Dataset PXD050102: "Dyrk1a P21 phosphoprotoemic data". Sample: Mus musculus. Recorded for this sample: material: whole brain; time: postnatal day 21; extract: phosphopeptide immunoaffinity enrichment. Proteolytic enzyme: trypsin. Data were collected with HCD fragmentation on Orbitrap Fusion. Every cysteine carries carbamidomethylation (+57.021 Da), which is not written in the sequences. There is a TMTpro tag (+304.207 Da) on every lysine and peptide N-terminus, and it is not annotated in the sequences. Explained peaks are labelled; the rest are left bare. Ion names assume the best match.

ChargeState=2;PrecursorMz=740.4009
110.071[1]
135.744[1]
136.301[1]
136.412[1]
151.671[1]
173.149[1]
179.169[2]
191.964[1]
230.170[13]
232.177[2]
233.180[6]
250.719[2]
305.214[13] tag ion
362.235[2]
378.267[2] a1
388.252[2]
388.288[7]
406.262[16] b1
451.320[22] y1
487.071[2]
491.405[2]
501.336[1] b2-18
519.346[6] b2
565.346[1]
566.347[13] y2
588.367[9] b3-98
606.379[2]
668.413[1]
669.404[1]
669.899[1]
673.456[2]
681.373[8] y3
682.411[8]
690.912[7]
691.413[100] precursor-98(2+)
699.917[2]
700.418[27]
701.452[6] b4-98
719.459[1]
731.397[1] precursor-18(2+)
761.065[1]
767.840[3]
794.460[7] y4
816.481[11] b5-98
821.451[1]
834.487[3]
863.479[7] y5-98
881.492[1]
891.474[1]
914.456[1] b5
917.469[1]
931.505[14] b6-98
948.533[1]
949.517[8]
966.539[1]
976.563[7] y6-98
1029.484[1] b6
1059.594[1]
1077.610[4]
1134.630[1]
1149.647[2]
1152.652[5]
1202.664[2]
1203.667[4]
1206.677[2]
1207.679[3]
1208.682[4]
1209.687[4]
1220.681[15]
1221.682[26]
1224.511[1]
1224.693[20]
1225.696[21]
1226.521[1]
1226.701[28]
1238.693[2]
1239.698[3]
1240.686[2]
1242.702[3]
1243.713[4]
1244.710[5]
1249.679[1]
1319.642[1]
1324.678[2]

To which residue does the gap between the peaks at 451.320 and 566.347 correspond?
Spacing 115.027 -> aspartate (D), residue mass 115.027.

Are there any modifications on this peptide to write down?
Yes. Reportable: phosphorylation on S3.

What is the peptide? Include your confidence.
TLS[+79.9663]LDDK (99%)